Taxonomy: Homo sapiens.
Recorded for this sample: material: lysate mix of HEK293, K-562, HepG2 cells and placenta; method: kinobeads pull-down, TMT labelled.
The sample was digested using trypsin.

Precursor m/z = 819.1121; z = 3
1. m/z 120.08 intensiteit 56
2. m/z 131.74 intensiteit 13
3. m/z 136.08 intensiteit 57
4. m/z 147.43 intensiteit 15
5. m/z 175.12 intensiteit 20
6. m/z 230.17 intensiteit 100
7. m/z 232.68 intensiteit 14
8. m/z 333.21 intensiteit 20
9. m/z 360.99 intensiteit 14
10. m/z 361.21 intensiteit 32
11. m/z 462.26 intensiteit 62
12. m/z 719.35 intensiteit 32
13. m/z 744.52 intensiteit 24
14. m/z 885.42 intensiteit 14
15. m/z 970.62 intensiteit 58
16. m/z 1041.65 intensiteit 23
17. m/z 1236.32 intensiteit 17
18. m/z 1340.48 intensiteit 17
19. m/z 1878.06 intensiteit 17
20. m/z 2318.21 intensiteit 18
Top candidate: (tmt)-MTPC(cam)YTANFVAPEVLK(tmt)R 90%
Modified residues: a TMT 6/10/11-plex tag on the N-terminus, carbamidomethylation on C4 and a TMT 6/10/11-plex tag on K16
Chemical formula: C105[13C]8H181N25[15N]2O29S2
Calculated mass: 2454.3169 Da
Precursor error: -1.0 ppm
Cleavages seen: 7 of 16
Order taken from the database: P3-C4, Y5-V10, P12-E13, V14-K16
Marked peaks: 175.12 y1 +R, 744.52 y4 +VLK(tmt), 970.62 y6 +PE, 1041.65 y7 +A, 361.21 b1 +(tmt)-M, 462.26 b2 +T, 719.35 b4 +PC(cam), 333.21 a1, 120.08 immonium F, 136.08 immonium Y, 230.17 tag ion